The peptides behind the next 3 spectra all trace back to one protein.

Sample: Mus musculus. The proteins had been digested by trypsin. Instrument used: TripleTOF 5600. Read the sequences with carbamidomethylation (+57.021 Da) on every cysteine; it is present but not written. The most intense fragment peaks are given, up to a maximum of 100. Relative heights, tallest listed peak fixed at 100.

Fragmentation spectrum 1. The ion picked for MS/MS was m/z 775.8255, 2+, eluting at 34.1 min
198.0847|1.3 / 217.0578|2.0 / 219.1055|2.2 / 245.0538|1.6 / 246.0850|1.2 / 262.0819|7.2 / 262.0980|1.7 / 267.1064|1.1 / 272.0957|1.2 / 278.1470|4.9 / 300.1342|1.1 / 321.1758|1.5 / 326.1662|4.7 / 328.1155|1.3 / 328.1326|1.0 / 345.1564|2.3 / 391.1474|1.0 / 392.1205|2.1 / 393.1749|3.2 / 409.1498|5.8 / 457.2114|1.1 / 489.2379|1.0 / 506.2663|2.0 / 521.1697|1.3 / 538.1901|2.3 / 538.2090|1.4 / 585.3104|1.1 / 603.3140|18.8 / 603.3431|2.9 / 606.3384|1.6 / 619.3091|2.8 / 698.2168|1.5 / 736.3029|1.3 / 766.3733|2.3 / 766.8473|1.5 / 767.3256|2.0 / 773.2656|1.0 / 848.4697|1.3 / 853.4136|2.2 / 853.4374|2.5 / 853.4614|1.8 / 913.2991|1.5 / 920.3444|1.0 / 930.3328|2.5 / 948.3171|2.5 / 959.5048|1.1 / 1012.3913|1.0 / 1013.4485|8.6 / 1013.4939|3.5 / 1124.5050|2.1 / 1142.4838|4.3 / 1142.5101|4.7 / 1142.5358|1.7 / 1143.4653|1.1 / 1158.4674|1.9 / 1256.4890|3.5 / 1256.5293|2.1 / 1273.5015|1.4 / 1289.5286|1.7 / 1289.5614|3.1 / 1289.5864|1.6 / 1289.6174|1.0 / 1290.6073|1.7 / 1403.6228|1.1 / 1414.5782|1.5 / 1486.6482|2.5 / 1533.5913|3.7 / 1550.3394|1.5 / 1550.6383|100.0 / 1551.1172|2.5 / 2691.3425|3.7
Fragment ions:
393.1749 y3
506.2663 y4
603.3140 y5
766.3733 y6
853.4136 y7
1013.4485 y8
1142.4838 y9
1289.5614 y10
1403.6228 y11
262.0819 b2
409.1498 b3
538.1901 b4
698.2168 b5
948.3171 b7
1158.4674 b9
1273.5015 b10
489.2379 y4-NH3
585.3104 y5-H2O
198.0847 b2-CH4SO
345.1564 b3-CH4SO
391.1474 b3-H2O
392.1205 b3-NH3
521.1697 b4-NH3
457.2114 int. PLDM
Sequence: M[Oxidation]NFECSYPLDMK, 0.99

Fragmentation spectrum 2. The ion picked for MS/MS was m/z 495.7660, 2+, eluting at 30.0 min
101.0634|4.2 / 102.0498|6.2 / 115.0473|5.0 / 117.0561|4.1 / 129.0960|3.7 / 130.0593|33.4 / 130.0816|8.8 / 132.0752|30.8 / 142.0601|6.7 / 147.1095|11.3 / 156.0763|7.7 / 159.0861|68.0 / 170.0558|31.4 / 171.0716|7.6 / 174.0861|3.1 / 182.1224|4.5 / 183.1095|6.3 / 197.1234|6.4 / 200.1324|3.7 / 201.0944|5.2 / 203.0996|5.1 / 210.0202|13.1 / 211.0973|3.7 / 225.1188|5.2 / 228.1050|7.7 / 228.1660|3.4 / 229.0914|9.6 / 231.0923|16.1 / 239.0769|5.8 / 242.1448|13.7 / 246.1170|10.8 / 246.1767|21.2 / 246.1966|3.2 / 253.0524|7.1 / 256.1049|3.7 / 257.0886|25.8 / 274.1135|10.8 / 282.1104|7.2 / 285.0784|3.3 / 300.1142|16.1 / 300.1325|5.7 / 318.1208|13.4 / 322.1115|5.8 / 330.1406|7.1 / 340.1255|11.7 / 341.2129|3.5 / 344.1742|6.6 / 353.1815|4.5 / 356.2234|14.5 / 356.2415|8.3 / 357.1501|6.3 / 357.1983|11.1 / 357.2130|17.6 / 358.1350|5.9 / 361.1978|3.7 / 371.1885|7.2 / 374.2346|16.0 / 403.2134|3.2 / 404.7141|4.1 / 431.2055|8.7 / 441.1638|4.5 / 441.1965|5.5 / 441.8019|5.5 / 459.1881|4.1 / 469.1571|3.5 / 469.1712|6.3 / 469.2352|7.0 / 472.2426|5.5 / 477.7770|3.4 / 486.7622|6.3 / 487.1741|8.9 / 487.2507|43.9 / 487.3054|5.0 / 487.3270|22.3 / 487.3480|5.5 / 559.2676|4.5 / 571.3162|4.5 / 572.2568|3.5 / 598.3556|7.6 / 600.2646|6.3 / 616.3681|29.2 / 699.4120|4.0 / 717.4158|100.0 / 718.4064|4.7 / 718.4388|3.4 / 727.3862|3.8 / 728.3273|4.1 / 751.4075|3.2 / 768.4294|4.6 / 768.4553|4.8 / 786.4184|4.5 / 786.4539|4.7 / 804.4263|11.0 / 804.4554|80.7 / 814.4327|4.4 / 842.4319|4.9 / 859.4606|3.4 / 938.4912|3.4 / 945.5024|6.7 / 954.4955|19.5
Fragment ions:
246.1767 y2
374.2346 y3
487.3270 y4
616.3681 y5
717.4158 y6
804.4554 y7
274.1135 b2
357.2130 y3-NH3
598.3556 y5-H2O
699.4120 y6-H2O
256.1049 b2-H2O
357.1501 b3-H2O
728.3273 b6-NH3
486.7622 parent-H2O++
487.2507 parent-NH3++
472.2426 int. TEIQ
Sequence: WSTEIQVK, 0.99

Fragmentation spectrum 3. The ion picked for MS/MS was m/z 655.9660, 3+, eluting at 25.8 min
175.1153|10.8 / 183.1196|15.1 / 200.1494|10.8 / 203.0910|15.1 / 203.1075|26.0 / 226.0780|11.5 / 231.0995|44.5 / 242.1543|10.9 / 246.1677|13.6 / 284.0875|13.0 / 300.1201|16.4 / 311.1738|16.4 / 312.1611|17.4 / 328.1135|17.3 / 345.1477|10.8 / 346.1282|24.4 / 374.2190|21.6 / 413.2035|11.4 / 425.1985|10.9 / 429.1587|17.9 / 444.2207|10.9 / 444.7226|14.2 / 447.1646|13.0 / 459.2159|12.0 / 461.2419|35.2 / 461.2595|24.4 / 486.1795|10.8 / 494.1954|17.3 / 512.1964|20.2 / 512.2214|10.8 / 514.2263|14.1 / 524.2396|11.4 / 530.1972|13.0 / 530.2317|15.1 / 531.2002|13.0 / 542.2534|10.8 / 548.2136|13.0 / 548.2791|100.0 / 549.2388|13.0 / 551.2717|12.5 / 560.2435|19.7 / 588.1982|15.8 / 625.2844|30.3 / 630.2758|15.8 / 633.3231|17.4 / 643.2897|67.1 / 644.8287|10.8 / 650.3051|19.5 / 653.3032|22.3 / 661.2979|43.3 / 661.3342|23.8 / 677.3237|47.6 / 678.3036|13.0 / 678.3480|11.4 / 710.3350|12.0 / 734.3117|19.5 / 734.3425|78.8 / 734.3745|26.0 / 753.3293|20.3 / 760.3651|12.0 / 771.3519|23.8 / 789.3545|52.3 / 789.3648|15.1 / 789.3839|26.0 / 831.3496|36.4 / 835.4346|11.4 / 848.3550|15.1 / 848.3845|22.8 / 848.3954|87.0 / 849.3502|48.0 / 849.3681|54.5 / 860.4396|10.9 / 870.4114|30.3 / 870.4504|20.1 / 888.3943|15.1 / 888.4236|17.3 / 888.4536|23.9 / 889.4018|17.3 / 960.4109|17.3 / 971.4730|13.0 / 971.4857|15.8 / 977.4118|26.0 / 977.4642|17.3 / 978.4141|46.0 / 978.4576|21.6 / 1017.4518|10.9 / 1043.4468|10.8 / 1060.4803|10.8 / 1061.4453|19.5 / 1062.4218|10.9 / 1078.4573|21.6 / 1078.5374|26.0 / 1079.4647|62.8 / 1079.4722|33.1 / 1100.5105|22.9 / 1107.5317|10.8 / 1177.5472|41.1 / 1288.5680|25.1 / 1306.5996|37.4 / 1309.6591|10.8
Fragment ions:
374.2190 y3
461.2419 y4
548.2791 y5
677.3237 y6
734.3425 y7
848.3845 y8
977.4118 y9
1078.4573 y10
1177.5472 y11
653.3032 y12++
760.3651 y14++
231.0995 b2
346.1282 b3
447.1646 b4
548.2136 b5
661.2979 b6
789.3648 b7
888.4236 b8
444.2207 y4-NH3
831.3496 y8-NH3
960.4109 y9-NH3
1060.4803 y10-H2O
1061.4453 y10-NH3
1288.5680 y12-NH3
328.1135 b3-H2O
429.1587 b4-H2O
643.2897 b6-H2O
771.3519 b7-H2O
870.4114 b8-H2O
971.4730 b9-H2O
1100.5105 b10-H2O
860.4396 a8
650.3051 parent-NH3+++
Sequence: TEDTTIQVTENGESSQAR, 0.99

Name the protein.
Uromodulin (Umod, Q91X17).

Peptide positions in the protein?
WSTEIQVK (259-266), MNFECSYPLDMK (422-433), TEDTTIQVTENGESSQAR (531-548).

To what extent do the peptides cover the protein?
38 out of 642 residues (6%).